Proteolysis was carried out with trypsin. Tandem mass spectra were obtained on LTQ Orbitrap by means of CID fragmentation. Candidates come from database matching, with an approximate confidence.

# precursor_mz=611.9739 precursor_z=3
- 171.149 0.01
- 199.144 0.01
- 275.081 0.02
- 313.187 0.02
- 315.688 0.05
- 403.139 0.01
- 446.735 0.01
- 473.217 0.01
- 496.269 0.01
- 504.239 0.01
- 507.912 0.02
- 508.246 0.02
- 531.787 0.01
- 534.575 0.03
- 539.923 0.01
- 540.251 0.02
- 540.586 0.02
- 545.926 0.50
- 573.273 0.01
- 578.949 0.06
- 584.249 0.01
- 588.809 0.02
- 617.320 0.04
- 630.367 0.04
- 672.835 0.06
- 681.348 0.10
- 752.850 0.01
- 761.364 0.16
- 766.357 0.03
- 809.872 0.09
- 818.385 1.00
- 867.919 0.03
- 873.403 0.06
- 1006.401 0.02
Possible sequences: {"VVNC(+57.02)QGNAVFDGELRR": 0.99}
Backbone bonds with an ion: 10 of 15; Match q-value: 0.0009; Order not shown by the fragments: F10-D11, G12-R16
Matched peaks: [(630.367, "y5"), (315.688, "y5 2+"), (446.735, "y7 2+"), (496.269, "y8 2+"), (531.787, "y9 2+"), (588.809, "y10 2+"), (617.320, "y11 2+"), (681.348, "y12 2+"), (761.364, "y13 2+"), (507.912, "y13 3+"), (818.385, "y14 2+"), (545.926, "y14 3+"), (867.919, "y15 2+"), (578.949, "y15 3+"), (199.144, "b2"), (313.187, "b3"), (473.217, "b4"), (672.835, "y12-NH3 2+"), (752.850, "y13-NH3 2+"), (809.872, "y14-NH3 2+"), (584.249, "b5-NH3"), (171.149, "a2"), (275.081, "internal NC(+57.02)"), (403.139, "internal NC(+57.02)Q"), (508.246, "y13 3+ iso1")]